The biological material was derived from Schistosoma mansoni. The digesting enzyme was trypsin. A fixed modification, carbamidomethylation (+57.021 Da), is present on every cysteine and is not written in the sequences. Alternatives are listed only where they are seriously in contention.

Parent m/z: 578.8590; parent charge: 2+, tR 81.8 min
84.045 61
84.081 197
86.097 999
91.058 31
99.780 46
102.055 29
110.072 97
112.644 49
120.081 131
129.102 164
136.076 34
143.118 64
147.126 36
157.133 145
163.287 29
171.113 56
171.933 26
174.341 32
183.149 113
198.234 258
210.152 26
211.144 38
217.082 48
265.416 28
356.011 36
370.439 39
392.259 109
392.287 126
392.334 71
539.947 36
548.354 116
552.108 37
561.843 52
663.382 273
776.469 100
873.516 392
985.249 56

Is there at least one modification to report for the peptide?
None to report.

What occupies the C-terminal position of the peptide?
Arginine, R.

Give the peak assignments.
548.354 y4, 663.382 y5, 776.469 y6, 873.516 y7, 171.113 b2, 143.118 a2, 183.149 int LP-CO, 211.144 int LP, 86.097 imm L/I, 120.081 imm F

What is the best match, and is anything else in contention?
GLLPIDLFLR
ID confidence: near certain, 99%
Other possibilities: none close

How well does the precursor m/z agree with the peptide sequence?
That is an error of +1.6 ppm, since the calculated m/z is 578.8581.